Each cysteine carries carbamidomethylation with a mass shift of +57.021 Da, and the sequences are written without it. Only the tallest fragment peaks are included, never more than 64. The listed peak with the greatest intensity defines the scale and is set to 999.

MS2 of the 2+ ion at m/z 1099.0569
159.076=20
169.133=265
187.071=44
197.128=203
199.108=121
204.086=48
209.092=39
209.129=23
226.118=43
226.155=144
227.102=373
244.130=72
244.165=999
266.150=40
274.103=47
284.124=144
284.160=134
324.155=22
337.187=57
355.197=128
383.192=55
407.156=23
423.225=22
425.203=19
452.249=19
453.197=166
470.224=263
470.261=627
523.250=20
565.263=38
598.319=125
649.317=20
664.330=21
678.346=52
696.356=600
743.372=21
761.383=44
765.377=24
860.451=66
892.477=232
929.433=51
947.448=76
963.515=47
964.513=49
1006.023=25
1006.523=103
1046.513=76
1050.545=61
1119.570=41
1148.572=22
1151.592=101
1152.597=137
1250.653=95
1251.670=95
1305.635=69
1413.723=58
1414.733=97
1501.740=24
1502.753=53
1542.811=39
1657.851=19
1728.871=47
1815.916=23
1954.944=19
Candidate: GEPVSADKYVTSAPVPEPEPK
Reliability: 99%
Mods: none | Chemical formula: C98H153N23O34 | Error: +1.9 ppm | Explained intensity: 87% | Precursor neutral mass: 2196.099 Da | Order not shown by the fragments: G1-E2, A6-K8, P14-V15, P16-E17, P18-E19, P20-K21
Peak annotations: 159.076 (a2), 169.133 (internal PV-28), 187.071 (b2), 197.128 (internal PV), 199.108 (internal EP-28), 209.092 (internal EP-18), 226.155 (y2-18), 227.102 (internal EP), 244.130 (internal DK), 244.165 (y2), 266.150 (internal PVS-18), 274.103 (internal SAD), 284.124 (b3), 284.160 (internal PVS), 324.155 (internal PEP), 355.197 (y3-18), 383.192 (b4), 423.225 (internal PVPE), 452.249 (y4-18), 453.197 (internal PEPE), 470.224 (b5), 470.261 (y4), 523.250 (b6-18), 598.319 (internal PVSADK), 649.317 (internal PVPEPE), 678.346 (y6-18), 696.356 (y6), 892.477 (y8), 929.433 (b9-18), 947.448 (b9), 963.515 (y9), 964.513 (y9 isotope), 1006.023 (y19^2+), 1046.513 (b10), 1050.545 (y10), 1151.592 (y11), 1152.597 (y11 isotope), 1250.653 (y12), 1305.635 (b13), 1413.723 (y13), 1414.733 (y13 isotope), 1501.740 (b15)

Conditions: The peptides result from digestion with trypsin. Setup: Q Exactive, HCD.